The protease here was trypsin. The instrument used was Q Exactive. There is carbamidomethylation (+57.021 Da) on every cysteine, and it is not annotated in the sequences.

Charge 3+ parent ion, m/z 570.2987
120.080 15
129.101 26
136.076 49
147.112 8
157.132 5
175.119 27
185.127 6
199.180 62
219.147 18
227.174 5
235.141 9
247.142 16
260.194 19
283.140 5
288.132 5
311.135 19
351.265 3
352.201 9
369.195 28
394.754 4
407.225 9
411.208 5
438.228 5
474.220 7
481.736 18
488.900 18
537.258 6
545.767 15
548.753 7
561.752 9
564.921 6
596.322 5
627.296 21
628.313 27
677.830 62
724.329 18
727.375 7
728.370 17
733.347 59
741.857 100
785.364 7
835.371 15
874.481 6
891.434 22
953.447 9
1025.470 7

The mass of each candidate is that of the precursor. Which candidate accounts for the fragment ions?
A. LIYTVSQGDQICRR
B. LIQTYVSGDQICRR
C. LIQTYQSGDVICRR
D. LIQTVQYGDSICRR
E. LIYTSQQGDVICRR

C
Matched fragment ions of the b and y series: 3 for A, 6 for B, 9 for C, 5 for D and 5 for E.

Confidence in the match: firm, 99%
Peak labels: y1 175.119; y5^2 352.201; y7^2 438.228; y8^2 481.736; y9^2 545.767; y10^2 627.296; y11^2 677.830; y12^2 741.857; b2 227.174; b8 891.434; y3-NH3 474.220; y9-NH3^2 537.258; y12-NH3^2 733.347; a2 199.180; imm(Y) 136.076